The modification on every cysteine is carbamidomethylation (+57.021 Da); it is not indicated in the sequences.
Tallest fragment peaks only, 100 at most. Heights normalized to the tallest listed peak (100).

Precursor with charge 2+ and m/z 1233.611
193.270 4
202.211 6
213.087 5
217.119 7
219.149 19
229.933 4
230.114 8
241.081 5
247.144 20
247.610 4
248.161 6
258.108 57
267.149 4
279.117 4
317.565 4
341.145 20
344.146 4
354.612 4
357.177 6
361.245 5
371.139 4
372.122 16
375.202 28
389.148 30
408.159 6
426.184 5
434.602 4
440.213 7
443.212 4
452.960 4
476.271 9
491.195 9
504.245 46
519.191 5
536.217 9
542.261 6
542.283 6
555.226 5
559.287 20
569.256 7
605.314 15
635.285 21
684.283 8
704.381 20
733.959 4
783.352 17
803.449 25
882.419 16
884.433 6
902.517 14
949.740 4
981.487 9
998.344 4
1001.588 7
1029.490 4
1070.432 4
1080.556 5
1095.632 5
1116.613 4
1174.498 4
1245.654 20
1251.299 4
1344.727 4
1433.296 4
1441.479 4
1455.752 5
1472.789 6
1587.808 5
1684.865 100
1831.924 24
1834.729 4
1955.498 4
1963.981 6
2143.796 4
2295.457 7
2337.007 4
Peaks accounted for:
248.161 → y2
361.245 → y3
476.271 → y4
605.314 → y5
704.381 → y6
803.449 → y7
902.517 → y8
1001.588 → y9
1116.613 → y10
1245.654 → y11
1344.727 → y12
1472.789 → y13
1587.808 → y14
1684.865 → y15
1831.924 → y16
247.144 → b2
375.202 → b3
504.245 → b4
635.285 → b5
1455.752 → y13-NH3
219.149 → a2
213.087 → internal-PD
230.114 → internal-QE-CO
258.108 → internal-QE
279.117 → internal-MF
341.145 → internal-PDQ
344.146 → internal-VED
357.177 → internal-VQE
371.139 → internal-QEM-H2O
389.148 → internal-QEM
408.159 → internal-EMF
440.213 → internal-PDQV
443.212 → internal-VEDV
491.195 → internal-MFPD
536.217 → internal-QEMF
569.256 → internal-PDQVE
684.283 → internal-PDQVED
Candidate peptides: {"FVQEMFPDQVEDVVVVEDLTK": "99%"}
Mods: none | Formula: C111H172N24O37S | Cleavages seen: 18 of 20 | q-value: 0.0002

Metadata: Digested with trypsin. Instrument = Q Exactive.